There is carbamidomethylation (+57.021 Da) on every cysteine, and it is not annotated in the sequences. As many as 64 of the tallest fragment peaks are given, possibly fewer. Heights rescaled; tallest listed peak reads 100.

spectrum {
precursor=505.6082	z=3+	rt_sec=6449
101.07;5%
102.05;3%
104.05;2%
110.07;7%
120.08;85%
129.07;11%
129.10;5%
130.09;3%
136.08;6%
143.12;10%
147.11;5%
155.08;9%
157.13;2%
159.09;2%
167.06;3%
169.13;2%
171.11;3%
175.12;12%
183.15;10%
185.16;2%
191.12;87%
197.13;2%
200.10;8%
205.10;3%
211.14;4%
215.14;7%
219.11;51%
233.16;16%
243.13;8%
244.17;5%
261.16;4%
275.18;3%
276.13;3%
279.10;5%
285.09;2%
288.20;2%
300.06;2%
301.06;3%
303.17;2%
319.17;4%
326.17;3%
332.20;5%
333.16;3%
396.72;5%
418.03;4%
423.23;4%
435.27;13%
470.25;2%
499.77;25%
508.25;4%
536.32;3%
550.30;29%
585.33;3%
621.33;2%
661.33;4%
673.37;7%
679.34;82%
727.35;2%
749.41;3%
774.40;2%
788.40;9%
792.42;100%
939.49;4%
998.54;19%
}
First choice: AGAFGIPIDHIFTR
Estimated probability: 0.99
PTMs: none | Precursor error: -0.9 ppm | Explained intensity: 27% | Cleavages seen: 8 of 13 | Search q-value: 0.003 | Neutral mass: 1513.803 Da | Residues whose order the peaks leave open: A1-G2, F4-I6, P7-I8, F12-T13
Fragment annotation: y(1) = 175.12, y(3) = 423.23, y(4) = 536.32, y(5) = 673.37, y(6) = 788.40, y(8) = 998.54, y(8) 2+ = 499.77, b(2) = 129.07, b(3) = 200.10, a(2) = 101.07, GAF internal = 276.13, PID internal = 326.17, Imm-H = 110.07, Imm-F = 120.08
Apparently also in the isolation window: AFIEDFLR (2+, m/z 505.77): b(2) = 219.11, y(2) = 288.20, b(3) = 332.20, y(3) = 435.27, y(4) = 550.30, y(5) = 679.34, y(6) = 792.42, y(7) = 939.49

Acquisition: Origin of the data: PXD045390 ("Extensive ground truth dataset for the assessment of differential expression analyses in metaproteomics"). Proteolysis: trypsin. Acquisition details: instrument Orbitrap Exploris 480, fragmentation HCD.